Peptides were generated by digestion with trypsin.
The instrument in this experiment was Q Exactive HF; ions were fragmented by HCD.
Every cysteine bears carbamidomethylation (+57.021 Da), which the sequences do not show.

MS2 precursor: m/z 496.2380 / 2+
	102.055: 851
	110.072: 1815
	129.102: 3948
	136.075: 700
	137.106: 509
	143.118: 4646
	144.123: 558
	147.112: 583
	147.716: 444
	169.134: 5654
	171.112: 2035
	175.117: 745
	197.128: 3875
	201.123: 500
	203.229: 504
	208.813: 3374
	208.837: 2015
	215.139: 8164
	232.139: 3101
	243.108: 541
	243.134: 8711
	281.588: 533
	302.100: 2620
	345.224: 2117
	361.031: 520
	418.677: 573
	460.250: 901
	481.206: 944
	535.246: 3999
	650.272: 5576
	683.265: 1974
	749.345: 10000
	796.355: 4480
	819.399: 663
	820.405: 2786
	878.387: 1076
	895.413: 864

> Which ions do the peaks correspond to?
175.117	y1
232.139	y2
535.246	y5
650.272	y6
749.345	y7
878.387	y8
243.134	b2
215.139	a2
102.055	Imm-E

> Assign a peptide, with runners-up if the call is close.
LEVDSTDGR (confidence 99%)

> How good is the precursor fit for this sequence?
We calculate m/z 496.2382, so the error is -0.4 ppm.

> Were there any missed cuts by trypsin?
No, none.

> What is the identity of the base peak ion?
m/z 749.345 is identified as y7, representing the last 7 residues (VDSTDGR), charge 1+.